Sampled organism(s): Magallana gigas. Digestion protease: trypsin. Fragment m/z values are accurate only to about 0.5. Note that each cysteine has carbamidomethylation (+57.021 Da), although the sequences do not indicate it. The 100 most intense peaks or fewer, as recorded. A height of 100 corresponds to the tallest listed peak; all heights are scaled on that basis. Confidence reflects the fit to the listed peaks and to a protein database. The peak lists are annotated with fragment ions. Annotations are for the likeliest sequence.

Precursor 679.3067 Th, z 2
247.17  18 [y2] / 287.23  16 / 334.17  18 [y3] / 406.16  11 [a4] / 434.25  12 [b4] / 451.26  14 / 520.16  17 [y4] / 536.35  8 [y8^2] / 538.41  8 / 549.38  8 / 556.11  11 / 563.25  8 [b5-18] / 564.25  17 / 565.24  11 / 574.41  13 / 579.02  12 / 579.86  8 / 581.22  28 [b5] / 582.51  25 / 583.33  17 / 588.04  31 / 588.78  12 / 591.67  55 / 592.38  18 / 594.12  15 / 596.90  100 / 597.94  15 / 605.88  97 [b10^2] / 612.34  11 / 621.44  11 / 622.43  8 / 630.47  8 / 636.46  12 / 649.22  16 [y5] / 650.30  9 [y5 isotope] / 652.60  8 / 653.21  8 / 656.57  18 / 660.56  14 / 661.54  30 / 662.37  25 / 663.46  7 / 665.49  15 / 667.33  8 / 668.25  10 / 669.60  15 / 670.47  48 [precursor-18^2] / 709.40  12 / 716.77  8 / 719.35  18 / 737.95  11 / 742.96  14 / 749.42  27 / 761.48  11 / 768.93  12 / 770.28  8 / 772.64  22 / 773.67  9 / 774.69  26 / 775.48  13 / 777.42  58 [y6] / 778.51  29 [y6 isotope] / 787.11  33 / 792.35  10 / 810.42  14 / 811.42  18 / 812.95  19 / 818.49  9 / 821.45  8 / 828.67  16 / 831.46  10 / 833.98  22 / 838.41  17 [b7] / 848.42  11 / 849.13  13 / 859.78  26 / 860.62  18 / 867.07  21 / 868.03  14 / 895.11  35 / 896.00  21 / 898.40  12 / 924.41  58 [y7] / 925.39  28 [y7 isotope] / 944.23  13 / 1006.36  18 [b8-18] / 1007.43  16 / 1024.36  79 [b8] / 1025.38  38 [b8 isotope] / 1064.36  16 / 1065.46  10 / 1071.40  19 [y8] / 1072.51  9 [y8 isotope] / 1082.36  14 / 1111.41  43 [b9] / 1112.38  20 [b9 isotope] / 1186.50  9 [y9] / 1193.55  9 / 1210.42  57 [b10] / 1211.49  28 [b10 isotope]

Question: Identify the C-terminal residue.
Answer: E = glutamate.

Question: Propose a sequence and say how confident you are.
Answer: GNDFFKEWSVE [0.99]

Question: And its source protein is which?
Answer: fumarate hydratase (CGI_10019072, K1QCF5), residues 558 to 568 (not unique: other genes encoding it, 3).

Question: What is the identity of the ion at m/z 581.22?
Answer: Assignment for m/z 581.22: b5, i.e. the first 5 residues (GNDFF), charge 1+.

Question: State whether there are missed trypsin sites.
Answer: Total missed: 1 (after K6).